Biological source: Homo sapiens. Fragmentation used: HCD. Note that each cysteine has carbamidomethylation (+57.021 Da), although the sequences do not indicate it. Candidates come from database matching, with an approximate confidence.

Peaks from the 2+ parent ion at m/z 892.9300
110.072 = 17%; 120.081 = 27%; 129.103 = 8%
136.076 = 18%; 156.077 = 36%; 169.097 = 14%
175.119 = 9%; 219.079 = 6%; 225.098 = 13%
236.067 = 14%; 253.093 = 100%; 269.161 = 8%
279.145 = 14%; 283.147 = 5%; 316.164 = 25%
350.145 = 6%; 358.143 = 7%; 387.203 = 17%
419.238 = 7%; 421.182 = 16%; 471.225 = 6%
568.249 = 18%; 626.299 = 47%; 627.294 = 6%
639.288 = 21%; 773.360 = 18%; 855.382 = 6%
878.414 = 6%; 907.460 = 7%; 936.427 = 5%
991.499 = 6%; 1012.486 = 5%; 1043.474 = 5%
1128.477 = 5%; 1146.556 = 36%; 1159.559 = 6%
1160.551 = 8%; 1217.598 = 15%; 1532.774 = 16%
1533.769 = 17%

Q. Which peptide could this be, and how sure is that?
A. DHPAFAPLYFPMELH
Reliability: firm, 99%

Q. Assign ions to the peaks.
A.
y1	156.077
y2	269.161
y5	626.299
y6	773.360
y7	936.427
y9	1146.556
y10	1217.598
y13	1532.774
b2	253.093
b3	350.145
b4	421.182
b5	568.249
b6	639.288
b9	1012.486
b10	1159.559
a2	225.098
internal PA	169.097
internal PAF	316.164
internal PME	358.143
internal PAFA	387.203
internal PMEL	471.225
H immonium	110.072
F immonium	120.081
Y immonium	136.076
y13 M+1	1533.769

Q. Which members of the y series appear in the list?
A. y1, y2, y5, y6, y7, y9, y10 and y13.